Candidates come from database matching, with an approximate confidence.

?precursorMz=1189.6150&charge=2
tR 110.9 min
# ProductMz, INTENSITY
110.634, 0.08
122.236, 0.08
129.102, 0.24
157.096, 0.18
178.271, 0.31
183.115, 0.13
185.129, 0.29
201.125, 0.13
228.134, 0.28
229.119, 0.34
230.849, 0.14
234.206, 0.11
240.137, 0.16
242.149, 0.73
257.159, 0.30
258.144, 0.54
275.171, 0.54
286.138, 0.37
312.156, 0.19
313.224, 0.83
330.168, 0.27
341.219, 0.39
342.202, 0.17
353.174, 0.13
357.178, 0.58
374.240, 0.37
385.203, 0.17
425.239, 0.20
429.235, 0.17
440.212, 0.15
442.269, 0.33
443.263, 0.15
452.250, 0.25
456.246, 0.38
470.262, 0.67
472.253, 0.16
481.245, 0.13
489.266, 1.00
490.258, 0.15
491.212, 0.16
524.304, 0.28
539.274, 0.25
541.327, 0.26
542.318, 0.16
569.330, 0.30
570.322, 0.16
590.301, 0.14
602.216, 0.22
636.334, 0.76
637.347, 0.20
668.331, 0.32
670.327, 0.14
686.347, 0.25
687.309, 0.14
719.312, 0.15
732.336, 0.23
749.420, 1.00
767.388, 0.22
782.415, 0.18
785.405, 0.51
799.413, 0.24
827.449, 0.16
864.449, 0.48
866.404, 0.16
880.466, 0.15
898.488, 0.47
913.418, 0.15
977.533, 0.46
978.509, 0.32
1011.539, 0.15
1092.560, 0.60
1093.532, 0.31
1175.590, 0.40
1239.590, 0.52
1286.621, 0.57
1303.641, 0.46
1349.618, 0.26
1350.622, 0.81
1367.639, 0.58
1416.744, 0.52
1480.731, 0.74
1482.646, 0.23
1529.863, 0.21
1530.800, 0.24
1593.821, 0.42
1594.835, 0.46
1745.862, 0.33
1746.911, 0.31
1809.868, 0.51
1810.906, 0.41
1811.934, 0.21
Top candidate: LAGVEVSELIQM(+15.99)DLDLFDVQK (almost certain)
Chemical formula: C105H172N24O36S
Share of listed intensity explained: 65%
Cleavages seen: 17 of 20
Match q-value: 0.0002
Fragment assignments:
mz,ion
129.102,y1-18
157.096,internal GV
185.129,b2
201.125,internal VE-28
228.134,internal VQ
229.119,internal VE
242.149,b3
257.159,y2-18
258.144,y2-17
275.171,y2
286.138,internal GVE
312.156,internal SEL-18
313.224,a4
330.168,internal SEL
341.219,b4
342.202,internal LDL
357.178,internal AGVE
374.240,y3
429.235,internal VSEL
442.269,a5
452.250,b5-18
470.262,b5
489.266,y4
491.212,internal DLFD
569.330,b6
636.334,y5
749.420,y6
767.388,b8-18
785.405,b8
864.449,y7
880.466,b9-18
898.488,b9
977.533,y8
1092.560,y9
1175.590,y10-64
1239.590,y10
1350.622,y11-17
1367.639,y11
1416.744,y12-64
1480.731,y12
1593.821,y13
1594.835,y13 13C
1809.868,y15

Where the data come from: Recorded for this sample: organism: Saccharomyces cerevisiae. The proteins had been digested by trypsin. Ions fragmented via HCD.